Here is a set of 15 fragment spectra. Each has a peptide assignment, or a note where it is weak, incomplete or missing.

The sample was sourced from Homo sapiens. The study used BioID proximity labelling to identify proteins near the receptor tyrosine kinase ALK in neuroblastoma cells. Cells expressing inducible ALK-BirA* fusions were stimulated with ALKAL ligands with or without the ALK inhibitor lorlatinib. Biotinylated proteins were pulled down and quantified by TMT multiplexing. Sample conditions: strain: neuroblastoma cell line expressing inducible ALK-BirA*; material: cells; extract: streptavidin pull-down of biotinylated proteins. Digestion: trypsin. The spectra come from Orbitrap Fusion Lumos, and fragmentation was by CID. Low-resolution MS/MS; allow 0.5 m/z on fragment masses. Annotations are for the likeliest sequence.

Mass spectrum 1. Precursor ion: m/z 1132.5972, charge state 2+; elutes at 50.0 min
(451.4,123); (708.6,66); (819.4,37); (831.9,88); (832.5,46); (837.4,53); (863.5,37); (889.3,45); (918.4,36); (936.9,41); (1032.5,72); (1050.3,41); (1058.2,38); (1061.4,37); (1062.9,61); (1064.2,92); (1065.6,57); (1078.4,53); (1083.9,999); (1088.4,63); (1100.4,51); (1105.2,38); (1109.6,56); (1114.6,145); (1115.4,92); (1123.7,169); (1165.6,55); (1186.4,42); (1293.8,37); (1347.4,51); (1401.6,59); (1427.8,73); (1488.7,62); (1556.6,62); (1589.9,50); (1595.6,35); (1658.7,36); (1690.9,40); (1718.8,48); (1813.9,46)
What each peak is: 451.4 -> y(1) | 708.6 -> y(3) | 819.4 -> y(4)-H2O | 837.4 -> y(4) | 863.5 -> b(5) | 918.4 -> y(5)-H2O | 1061.4 -> b(7)-NH3 | 1078.4 -> b(7) | 1123.7 -> parent-H2O++ | 1165.6 -> b(8) | 1186.4 -> y(7) | 1401.6 -> y(9) | 1427.8 -> b(10) | 1488.7 -> y(10) | 1556.6 -> b(11) | 1589.9 -> y(11) | 1718.8 -> y(12) | 1813.9 -> b(13)
Potential peptides:
#1 (tmtpro)-LQETSSQSYVEEQK(tmtpro) (almost certain)
Modifications: a TMTpro tag on the N-terminus and a TMTpro tag on K14

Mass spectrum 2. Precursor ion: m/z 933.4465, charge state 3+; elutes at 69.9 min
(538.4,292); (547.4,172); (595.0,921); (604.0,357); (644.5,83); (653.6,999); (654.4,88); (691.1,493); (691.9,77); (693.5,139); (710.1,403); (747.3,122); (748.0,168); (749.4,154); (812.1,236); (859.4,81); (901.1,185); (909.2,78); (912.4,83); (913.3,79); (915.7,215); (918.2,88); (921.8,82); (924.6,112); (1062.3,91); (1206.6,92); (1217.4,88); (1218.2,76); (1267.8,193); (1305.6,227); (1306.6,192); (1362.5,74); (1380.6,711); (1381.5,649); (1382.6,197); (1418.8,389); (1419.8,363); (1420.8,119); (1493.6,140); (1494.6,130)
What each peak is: 547.4 -> b(7)++ | 604.0 -> b(8)++ | 653.6 -> b(9)++ | 691.1 -> y(12)++ | 710.1 -> b(10)++ | 747.3 -> y(13)++ | 749.4 -> b(4) | 1206.6 -> b(8) | 1305.6 -> b(9) | 1306.6 -> b(9) isotope | 1362.5 -> y(12)-H2O | 1380.6 -> y(12) | 1381.5 -> y(12) isotope | 1418.8 -> b(10) | 1419.8 -> b(10) isotope | 1493.6 -> y(13) | 1494.6 -> y(13) isotope
Potential peptides:
#1 (tmtpro)-SEEVNETLVIPTEEAEM(ox)EESGR (about even)

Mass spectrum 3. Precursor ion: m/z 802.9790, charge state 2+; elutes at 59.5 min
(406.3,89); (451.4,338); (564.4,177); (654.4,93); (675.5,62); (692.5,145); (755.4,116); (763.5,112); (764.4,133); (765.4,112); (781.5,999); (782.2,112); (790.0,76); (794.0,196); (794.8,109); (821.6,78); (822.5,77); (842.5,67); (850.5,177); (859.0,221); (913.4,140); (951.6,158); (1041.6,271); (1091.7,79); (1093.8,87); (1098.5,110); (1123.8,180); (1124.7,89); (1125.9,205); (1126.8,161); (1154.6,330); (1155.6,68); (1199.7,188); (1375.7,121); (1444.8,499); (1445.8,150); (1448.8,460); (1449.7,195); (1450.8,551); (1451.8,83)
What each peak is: 406.3 -> b(1) | 451.4 -> y(1) | 564.4 -> y(2) | 654.4 -> b(3) | 675.5 -> y(3)-NH3 | 692.5 -> y(3) | 755.4 -> b(4) | 763.5 -> y(4) | 794.0 -> parent-H2O++ | 842.5 -> b(5) | 850.5 -> y(5) | 913.4 -> b(6) | 951.6 -> y(6) | 1041.6 -> b(7) | 1098.5 -> y(7) | 1154.6 -> b(8) | 1155.6 -> b(8) isotope | 1199.7 -> y(8)
Potential peptides:
#1 (tmtpro)-TTFTSAQLK(tmtpro) (almost certain)
Modifications: a TMTpro tag on the N-terminus and a TMTpro tag on K9

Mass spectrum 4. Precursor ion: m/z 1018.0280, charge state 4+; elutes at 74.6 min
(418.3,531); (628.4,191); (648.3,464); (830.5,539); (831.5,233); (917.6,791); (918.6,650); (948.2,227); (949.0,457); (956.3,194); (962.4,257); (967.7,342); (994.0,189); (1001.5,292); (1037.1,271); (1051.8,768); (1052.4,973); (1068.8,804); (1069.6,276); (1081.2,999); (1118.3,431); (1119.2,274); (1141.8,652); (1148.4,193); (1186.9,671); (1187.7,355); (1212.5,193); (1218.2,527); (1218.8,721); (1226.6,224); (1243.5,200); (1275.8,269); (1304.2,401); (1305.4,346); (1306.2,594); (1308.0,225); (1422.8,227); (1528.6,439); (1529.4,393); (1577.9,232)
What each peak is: 418.3 -> b(1) | 628.4 -> b(3) | 648.3 -> y(6) | 830.5 -> b(5) | 831.5 -> b(5) isotope | 917.6 -> b(6) | 956.3 -> b(20)+++ | 962.4 -> y(9) | 967.7 -> b(15)++ | 1051.8 -> y(25)+++ | 1068.8 -> y(16)++ | 1118.3 -> y(17)++ | 1186.9 -> y(18)++ | 1218.2 -> y(30)+++ | 1226.6 -> b(9) | 1243.5 -> y(19)++ | 1275.8 -> b(29)+++ | 1308.0 -> y(20)++ | 1528.6 -> y(24)++
Potential peptides:
#1 (tmtpro)-LPISDSPPDTQEIHVIEQEK(tmtpro)LEAQDSGEEAR (almost certain)
Modifications: a TMTpro tag on the N-terminus and a TMTpro tag on K20

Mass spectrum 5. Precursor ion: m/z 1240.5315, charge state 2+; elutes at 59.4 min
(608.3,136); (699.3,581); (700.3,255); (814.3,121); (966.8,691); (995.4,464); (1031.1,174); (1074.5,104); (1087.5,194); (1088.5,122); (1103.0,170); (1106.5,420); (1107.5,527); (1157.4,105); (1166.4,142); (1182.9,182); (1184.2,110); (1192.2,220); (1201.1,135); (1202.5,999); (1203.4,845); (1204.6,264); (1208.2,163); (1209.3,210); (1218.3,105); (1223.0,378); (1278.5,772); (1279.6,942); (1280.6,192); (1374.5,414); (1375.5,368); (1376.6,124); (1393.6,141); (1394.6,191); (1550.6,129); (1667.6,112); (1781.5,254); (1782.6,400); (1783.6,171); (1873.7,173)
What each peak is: 608.3 -> b(3) | 699.3 -> y(6) | 700.3 -> y(6) isotope | 814.3 -> y(7) | 1087.5 -> b(8) | 1106.5 -> y(9) | 1202.5 -> b(9) | 1203.4 -> b(9) isotope | 1278.5 -> y(11) | 1374.5 -> b(11) | 1375.5 -> b(11) isotope | 1393.6 -> y(12) | 1781.5 -> b(14)
Potential peptides:
#1 (tmtpro)-SSESSC(mmts)GVDGDYEDAELNPR (highly likely)
Modifications: a TMTpro tag on the N-terminus and methylthio (MMTS) blocking on C6

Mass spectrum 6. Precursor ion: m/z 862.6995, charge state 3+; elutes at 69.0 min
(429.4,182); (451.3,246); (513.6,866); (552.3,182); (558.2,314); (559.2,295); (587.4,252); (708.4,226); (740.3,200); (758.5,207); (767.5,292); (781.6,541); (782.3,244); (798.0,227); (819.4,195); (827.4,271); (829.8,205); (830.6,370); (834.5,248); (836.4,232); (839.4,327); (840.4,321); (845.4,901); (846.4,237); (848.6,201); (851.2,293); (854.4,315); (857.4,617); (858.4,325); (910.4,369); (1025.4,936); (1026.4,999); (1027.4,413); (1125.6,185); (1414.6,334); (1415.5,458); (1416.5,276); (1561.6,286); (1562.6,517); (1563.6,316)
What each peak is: 429.4 -> y(7)++ | 513.6 -> y(9)++ | 558.2 -> y(4) | 781.6 -> b(10)++ | 829.8 -> b(11)++ | 839.4 -> b(4) | 857.4 -> y(7) | 858.4 -> y(7) isotope | 1025.4 -> y(9) | 1414.6 -> b(9) | 1561.6 -> b(10)
Potential peptides:
#1 (tmtpro)-FEEEDDDDDFPAPSDGYYR (highly likely)
Modifications: a TMTpro tag on the N-terminus

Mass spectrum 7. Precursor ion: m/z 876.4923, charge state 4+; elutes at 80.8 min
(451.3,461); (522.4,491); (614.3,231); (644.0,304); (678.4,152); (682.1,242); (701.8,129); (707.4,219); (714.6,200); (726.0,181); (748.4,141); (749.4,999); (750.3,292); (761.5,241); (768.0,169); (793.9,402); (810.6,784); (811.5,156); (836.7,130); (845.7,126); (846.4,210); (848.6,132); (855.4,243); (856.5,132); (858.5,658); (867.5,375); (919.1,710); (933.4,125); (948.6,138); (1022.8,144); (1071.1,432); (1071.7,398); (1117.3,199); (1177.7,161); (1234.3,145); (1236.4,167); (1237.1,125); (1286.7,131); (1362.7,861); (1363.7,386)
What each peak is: 451.3 -> y(1) | 522.4 -> y(2) | 644.0 -> y(9)++ | 707.4 -> y(4) | 749.4 -> b(4) | 750.3 -> b(4) isotope | 846.4 -> b(5) | 948.6 -> y(6) | 1022.8 -> y(17)++ | 1071.1 -> y(18)++ | 1286.7 -> y(9) | 1362.7 -> b(10) | 1363.7 -> b(10) isotope
Potential peptides:
#1 (tmtpro)-GMQQPPPPPQPPPPPQAGLPQIIQNAAK(tmtpro) (highly likely)
Modifications: a TMTpro tag on the N-terminus and a TMTpro tag on K28

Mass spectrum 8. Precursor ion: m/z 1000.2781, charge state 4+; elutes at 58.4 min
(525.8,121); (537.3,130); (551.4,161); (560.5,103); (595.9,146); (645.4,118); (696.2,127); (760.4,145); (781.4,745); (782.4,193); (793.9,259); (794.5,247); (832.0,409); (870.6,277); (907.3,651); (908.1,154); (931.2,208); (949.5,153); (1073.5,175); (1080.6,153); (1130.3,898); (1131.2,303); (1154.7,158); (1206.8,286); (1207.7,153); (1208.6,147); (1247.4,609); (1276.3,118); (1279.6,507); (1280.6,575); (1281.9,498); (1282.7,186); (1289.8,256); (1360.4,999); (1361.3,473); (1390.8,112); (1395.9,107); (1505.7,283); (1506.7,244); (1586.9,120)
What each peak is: 525.8 -> b(7)++ | 537.3 -> b(2) | 645.4 -> y(9)++ or y(6)-H2O | 696.2 -> y(10)++ | 760.4 -> y(7) | 781.4 -> b(4) | 782.4 -> b(4) isotope | 832.0 -> y(21)+++ | 870.6 -> b(14)++ | 907.3 -> y(23)+++ | 931.2 -> y(24)+++ | 949.5 -> b(6) | 1130.3 -> y(19)++ | 1154.7 -> y(31)+++ | 1206.8 -> b(21)++ | 1247.4 -> y(21)++ | 1279.6 -> b(10) | 1289.8 -> y(9) | 1360.4 -> y(23)++ | 1390.8 -> y(10) | 1395.9 -> y(24)++ | 1505.7 -> b(12) | 1506.7 -> b(12) isotope | 1586.9 -> y(12)
Potential peptides:
#1 (tmtpro)-MTPFPATSAAPEPHPSTSTAQPVTPK(tmtpro)PTSQATR (highly likely)
Modifications: a TMTpro tag on the N-terminus and a TMTpro tag on K26

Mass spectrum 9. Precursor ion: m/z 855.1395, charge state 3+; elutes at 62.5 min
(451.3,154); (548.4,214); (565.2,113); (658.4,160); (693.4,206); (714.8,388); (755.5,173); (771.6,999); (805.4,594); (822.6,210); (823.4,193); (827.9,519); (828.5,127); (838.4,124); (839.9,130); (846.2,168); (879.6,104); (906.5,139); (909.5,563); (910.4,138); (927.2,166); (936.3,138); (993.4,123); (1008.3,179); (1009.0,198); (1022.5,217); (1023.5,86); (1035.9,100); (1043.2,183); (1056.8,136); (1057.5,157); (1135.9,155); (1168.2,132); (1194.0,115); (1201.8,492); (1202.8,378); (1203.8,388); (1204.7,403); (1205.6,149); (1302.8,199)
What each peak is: 451.3 -> y(1) | 658.4 -> b(6)++ | 693.4 -> y(3) | 714.8 -> b(7)++ | 771.6 -> b(8)++ | 805.4 -> y(4)-NH3 | 827.9 -> b(9)++ | 909.5 -> y(5) | 910.4 -> y(5) isotope | 927.2 -> b(11)-H2O++ | 936.3 -> b(11)++ | 993.4 -> b(12)++ | 1022.5 -> y(6) | 1023.5 -> y(6) isotope | 1057.5 -> b(13)++
Potential peptides:
#1 (tmtpro)-DK(tmtpro)EC(mmts)GQLLISENQK(tmtpro) (almost certain)
Modifications: a TMTpro tag on the N-terminus, a TMTpro tag on K2, methylthio (MMTS) blocking on C4 and a TMTpro tag on K14

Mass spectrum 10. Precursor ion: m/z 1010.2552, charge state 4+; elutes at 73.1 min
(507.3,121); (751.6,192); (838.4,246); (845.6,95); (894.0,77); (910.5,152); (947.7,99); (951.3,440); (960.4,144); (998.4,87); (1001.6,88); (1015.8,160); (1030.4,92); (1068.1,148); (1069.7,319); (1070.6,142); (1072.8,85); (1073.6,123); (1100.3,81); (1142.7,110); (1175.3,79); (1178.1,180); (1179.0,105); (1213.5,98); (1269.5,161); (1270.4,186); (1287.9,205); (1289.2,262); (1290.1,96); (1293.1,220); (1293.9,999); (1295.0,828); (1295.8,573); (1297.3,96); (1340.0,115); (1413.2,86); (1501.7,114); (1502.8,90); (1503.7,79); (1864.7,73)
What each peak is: 507.3 -> b(2) | 751.6 -> y(9)++ | 838.4 -> b(5) | 845.6 -> y(11)++ | 947.7 -> b(11)++ | 951.3 -> y(13)++ or b(6) | 1015.8 -> y(14)++ | 1069.7 -> b(13)++ | 1072.8 -> y(15)++ | 1100.3 -> b(7) | 1142.7 -> b(22)+++ | 1175.3 -> b(15)++ | 1178.1 -> y(24)+++ | 1213.5 -> b(8) | 1269.5 -> b(17)++ | 1289.2 -> y(16)++ | 1340.0 -> y(17)++ | 1413.2 -> y(18)++ | 1501.7 -> y(9) | 1502.8 -> y(9) isotope
Potential peptides:
#1 (tmtpro)-SDSEDIC(mmts)LFTK(tmtpro)DEPNSTPEK(tmtpro)TEQFYR (almost certain)
Modifications: a TMTpro tag on the N-terminus, methylthio (MMTS) blocking on C7, a TMTpro tag on K11 and a TMTpro tag on K20

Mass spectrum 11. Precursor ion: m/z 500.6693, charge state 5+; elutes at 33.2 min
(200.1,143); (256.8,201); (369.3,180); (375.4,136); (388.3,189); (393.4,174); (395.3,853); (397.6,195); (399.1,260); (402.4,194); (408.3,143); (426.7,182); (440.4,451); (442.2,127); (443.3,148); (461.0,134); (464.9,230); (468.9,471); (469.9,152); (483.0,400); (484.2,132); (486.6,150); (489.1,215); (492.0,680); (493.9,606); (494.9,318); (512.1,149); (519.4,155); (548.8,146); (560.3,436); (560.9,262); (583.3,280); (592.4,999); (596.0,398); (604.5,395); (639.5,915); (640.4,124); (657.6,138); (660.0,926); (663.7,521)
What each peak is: 200.1 -> y(3)++ | 256.8 -> y(4)++ | 399.1 -> y(3) | 442.2 -> b(1) | 443.3 -> b(5)++ | 639.5 -> y(12)++ | 663.7 -> b(16)+++
Potential peptides:
#1 (tmtpro)-HLSQDHTVPGRPAASELHSR (highly likely)
Modifications: a TMTpro tag on the N-terminus

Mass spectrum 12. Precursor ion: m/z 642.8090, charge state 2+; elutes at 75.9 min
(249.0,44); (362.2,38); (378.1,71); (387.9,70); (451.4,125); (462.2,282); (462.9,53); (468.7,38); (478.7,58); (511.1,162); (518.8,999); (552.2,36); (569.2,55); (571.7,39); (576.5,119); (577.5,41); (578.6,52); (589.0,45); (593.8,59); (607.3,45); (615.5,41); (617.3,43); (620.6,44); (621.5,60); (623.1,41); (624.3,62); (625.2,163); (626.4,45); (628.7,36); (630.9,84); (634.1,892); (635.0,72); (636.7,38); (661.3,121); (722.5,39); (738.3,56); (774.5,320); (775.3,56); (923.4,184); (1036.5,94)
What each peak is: 249.0 -> y(2) | 362.2 -> y(3) | 511.1 -> y(4) | 624.3 -> y(5) | 634.1 -> parent-H2O++ | 661.3 -> b(4) | 774.5 -> b(5) | 775.3 -> b(5) isotope | 923.4 -> b(6) | 1036.5 -> b(7)
Potential peptides:
#1 (tmtpro)-AGEVIC(mmts)IDD (highly likely)
Modifications: a TMTpro tag on the N-terminus and methylthio (MMTS) blocking on C6

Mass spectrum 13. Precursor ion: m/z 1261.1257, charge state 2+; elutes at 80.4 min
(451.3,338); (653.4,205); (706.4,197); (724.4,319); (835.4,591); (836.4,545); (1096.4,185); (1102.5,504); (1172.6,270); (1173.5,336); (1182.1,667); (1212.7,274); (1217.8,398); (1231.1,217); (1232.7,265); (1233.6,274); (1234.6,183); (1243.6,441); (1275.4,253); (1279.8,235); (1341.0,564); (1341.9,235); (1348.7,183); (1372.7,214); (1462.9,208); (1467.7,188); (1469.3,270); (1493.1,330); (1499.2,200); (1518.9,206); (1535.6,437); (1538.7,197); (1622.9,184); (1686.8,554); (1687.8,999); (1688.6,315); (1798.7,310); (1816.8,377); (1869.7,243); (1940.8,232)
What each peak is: 451.3 -> y(1) | 653.4 -> y(3) | 706.4 -> b(4) | 724.4 -> y(4) | 835.4 -> b(5) | 1279.8 -> b(9) | 1518.9 -> y(10) | 1686.8 -> y(12)
Potential peptides:
#1 (tmtpro)-SVSQEPAFEEEMEAAMK(tmtpro) (highly likely)
Modifications: a TMTpro tag on the N-terminus and a TMTpro tag on K17

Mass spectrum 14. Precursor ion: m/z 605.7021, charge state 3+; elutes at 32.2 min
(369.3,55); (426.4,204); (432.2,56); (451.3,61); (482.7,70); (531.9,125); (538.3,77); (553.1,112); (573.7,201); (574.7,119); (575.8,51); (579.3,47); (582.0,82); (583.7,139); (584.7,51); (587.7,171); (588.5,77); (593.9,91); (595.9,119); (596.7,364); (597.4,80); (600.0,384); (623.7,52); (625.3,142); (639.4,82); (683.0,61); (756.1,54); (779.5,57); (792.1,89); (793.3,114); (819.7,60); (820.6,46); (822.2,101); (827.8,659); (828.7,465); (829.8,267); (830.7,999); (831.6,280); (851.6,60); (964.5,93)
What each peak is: 426.4 -> b(2)++ | 451.3 -> y(1) | 482.7 -> y(6)++ | 531.9 -> b(4)++ | 538.3 -> y(2) | 595.9 -> b(5)++ | 600.0 -> parent-H2O+++ | 625.3 -> y(3) | 639.4 -> b(6)++ | 683.0 -> b(7)++ | 851.6 -> b(2) | 964.5 -> y(6)
Potential peptides:
#1 (tmtpro)-K(tmtpro)NPNQSSK(tmtpro) (almost certain)
Modifications: a TMTpro tag on the N-terminus, a TMTpro tag on K1 and a TMTpro tag on K8

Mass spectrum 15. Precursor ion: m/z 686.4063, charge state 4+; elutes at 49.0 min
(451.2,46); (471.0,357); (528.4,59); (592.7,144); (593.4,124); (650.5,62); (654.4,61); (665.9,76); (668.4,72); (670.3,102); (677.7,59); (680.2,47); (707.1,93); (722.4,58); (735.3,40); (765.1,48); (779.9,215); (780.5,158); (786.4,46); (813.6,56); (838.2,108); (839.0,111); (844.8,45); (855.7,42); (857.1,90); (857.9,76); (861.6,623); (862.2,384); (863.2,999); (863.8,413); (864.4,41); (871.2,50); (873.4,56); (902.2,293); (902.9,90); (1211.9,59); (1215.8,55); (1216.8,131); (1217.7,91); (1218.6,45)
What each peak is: 451.2 -> y(1) | 471.0 -> y(3)++ | 528.4 -> y(4)++ | 592.7 -> y(5)++ | 650.5 -> y(6)++ | 665.9 -> b(6)++ | 670.3 -> y(9)+++ | 707.1 -> y(7)++ | 722.4 -> b(7)++ | 735.3 -> b(4) | 779.9 -> b(8)++ or y(12)+++ | 844.8 -> b(9)++ | 902.2 -> b(10)++
Potential peptides:
#1 (tmtpro)-TVTEYK(tmtpro)IDEDGK(tmtpro)K(tmtpro) (almost certain)
Modifications: a TMTpro tag on the N-terminus, a TMTpro tag on K6, a TMTpro tag on K12 and a TMTpro tag on K13